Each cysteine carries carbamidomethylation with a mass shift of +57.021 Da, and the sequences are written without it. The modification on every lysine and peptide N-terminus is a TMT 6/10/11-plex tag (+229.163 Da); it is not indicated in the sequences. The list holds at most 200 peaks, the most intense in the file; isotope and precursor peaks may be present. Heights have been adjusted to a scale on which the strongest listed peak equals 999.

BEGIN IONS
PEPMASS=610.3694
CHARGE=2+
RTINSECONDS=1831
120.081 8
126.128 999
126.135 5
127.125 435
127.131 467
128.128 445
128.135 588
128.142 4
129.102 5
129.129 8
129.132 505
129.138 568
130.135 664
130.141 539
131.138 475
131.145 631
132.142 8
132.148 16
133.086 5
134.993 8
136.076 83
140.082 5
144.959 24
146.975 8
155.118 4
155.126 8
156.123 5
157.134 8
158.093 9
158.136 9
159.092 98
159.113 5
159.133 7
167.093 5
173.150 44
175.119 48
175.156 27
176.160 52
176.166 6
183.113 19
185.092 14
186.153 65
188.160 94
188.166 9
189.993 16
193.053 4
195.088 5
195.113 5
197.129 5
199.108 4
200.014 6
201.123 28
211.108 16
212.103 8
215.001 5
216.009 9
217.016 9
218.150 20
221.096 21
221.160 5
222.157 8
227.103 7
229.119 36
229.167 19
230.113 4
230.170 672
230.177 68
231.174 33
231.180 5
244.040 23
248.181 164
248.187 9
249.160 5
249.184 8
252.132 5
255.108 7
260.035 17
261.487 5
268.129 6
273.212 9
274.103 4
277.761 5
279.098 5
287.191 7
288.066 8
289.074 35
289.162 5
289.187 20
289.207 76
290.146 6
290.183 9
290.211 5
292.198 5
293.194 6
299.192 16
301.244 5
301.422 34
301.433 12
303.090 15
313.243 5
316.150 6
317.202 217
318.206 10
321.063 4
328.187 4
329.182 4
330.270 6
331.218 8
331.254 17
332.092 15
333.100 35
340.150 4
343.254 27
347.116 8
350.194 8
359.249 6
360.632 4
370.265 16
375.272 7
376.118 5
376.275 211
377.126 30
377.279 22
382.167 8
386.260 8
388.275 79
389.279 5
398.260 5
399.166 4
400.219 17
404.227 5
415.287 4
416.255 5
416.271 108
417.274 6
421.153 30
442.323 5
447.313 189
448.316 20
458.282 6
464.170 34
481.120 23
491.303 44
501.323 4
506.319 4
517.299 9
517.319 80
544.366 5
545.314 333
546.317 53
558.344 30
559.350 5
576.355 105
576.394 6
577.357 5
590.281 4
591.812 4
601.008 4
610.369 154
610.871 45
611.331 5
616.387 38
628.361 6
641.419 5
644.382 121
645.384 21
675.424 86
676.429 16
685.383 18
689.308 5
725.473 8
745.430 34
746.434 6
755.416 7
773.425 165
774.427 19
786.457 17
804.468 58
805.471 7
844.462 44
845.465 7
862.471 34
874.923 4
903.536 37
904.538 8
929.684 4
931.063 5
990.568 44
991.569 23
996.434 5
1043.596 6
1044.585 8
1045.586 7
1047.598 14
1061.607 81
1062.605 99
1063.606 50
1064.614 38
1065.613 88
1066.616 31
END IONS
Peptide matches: {"SVEVEAK": "very strong"}
Mods: only the fixed ones | Chemical formula: C48[13C]8H96N10[15N]2O17 | Mass error: +1.4 ppm | Bond coverage: 6 of 6 | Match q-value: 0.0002 | Organism: Mus musculus
Matched peaks:
reporter ion	126.128
reporter ion	126.135
reporter ion	127.125
reporter ion	127.131
reporter ion	128.128
reporter ion	128.135
reporter ion	128.142
reporter ion	129.129
reporter ion	129.132
reporter ion	129.138
reporter ion	130.135
reporter ion	130.141
reporter ion	131.138
reporter ion	131.145
reporter ion iso1	132.142
reporter ion iso1	132.148
int. VE-CO	201.123
int. VE-H2O	211.108
int. VE	229.119
intact tag	230.170
intact tag iso1	231.174
a1	289.207
a1 iso1	290.211
b1	317.202
b1 iso1	318.206
int. VEV	328.187
y1-NH3	359.249
y1	376.275
y1 iso1	377.279
a2	388.275
a2 iso1	389.279
b2-H2O	398.260
b2	416.271
b2 iso1	417.274
y2	447.313
y2 iso1	448.316
a3	517.319
b3	545.314
b3 iso1	546.317
y3-H2O	558.344
y3-H2O iso1	559.350
y3	576.355
y3 iso1	577.357
parent++	610.369
parent++ iso1	610.871
a4	616.387
b4	644.382
b4 iso1	645.384
y4	675.424
y4 iso1	676.429
a5	745.430
a5 iso1	746.434
b5-H2O	755.416
b5	773.425
b5 iso1	774.427
y5-H2O	786.457
y5	804.468
y5 iso1	805.471
b6	844.462
b6 iso1	845.465
y6	903.536
y6 iso1	904.538

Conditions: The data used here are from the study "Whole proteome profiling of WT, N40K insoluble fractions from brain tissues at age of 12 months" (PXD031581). In terms of species, the sample is from Mus musculus. The sample: run type: fraction series; material: hippocampus; time: 12 months of age; extract: RIPA-insoluble fraction (8 M urea, 2% SDS); tmt mix: wild type and N40K transgenic; fraction: 33. The digest was prepared with trypsin. Acquired on Q Exactive HF with HCD.